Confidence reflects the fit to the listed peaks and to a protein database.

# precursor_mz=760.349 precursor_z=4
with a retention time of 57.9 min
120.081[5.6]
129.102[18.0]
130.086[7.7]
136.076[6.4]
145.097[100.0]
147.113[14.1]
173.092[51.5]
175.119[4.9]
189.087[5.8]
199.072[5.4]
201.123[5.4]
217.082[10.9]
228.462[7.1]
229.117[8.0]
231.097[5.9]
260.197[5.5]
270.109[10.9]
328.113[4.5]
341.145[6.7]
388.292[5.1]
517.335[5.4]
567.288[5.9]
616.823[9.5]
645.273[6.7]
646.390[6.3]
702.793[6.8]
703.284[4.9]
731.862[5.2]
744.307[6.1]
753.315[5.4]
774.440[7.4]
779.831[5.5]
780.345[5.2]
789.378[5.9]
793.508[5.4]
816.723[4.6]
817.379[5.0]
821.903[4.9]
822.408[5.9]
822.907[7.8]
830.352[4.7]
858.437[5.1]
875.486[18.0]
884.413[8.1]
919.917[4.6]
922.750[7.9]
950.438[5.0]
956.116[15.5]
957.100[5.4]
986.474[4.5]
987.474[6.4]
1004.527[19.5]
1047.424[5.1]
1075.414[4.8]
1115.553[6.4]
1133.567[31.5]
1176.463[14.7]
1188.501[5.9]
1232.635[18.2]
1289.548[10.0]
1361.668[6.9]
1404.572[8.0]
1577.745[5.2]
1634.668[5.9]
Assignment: TATDSDERIDDEIDTEVEETQEEKIK
Reliability: firm
Elemental formula: C123H200N32O57; Calculated mass: 3037.3735 Da; Cleavages seen: 14 of 25; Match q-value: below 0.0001; Protein match: Zinc finger CCCH domain-containing protein 8 (ZC3H8, Q8N5P1); Location: 18-43; Species: Homo sapiens; Precursor neutral mass: 3037.367 Da; Stretches of unproven order: T1-A2, T3-D6, E7-I13, Q21-E22
Annotation:
a(2) 145.097
b(2) 173.092
y(9) 1133.567
y(8) 1004.527
y(10) 1232.635
y(1)-H2O 129.102
y(7) 875.486
y(24)(3+) 956.116
y(1) 147.113
int TD 217.082
y(10)(2+) 616.823
int ID 229.117
y(1)-NH3 130.086
y(6) 774.440
y(11) 1361.668
y(9)-H2O 1115.553
y(13)(2+) 789.378
y(9)(2+) 567.288
b(21)-NH3(2+) 1188.501
int TE 231.097
int TD-CO 189.087
b(14)-H2O(2+) 779.831
y(2) 260.197
int ID-CO 201.123
y(4) 517.335
int TD-H2O 199.072
y(12)(2+) 731.862
y(13) 1577.745
y(3) 388.292
b(15)-H2O(2+) 830.352
y(20)(3+) 816.723

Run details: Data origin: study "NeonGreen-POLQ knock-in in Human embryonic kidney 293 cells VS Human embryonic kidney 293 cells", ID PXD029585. Sample species: Homo sapiens. The sample: strain: HEK-293T; material: nuclear extract; extract: mNeonGreen-Trap immunoprecipitation. The digest was prepared with trypsin. MS instrument: Orbitrap Exploris 480 | fragmentation: HCD.